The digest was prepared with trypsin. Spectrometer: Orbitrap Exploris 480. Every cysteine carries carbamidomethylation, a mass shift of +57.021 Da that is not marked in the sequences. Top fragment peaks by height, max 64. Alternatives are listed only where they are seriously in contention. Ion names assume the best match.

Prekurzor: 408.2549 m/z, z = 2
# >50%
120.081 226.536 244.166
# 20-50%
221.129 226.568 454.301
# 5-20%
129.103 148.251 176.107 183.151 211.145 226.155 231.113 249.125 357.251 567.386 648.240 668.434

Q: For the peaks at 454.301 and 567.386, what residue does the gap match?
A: The gap amounts to 113.085; the matching residue is leucine or isoleucine (L/I) at residue mass 113.084.

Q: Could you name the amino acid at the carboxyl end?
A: K, that is, lysine.

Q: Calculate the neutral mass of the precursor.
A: 814.495 Da, where the mass equals 2 times (m/z − 1.00728).

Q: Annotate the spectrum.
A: Imm-F = 120.081, y1-H2O = 129.103, int LP-CO = 183.151, int LP = 211.145, a2 = 221.129, y2-H2O = 226.155, b2-H2O = 231.113, y2 = 244.166, b2 = 249.125, y3 = 357.251, y4 = 454.301, y5 = 567.386, y6 = 668.434

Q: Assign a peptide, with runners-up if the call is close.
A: FTLPLPK
ID confidence: confident, 99%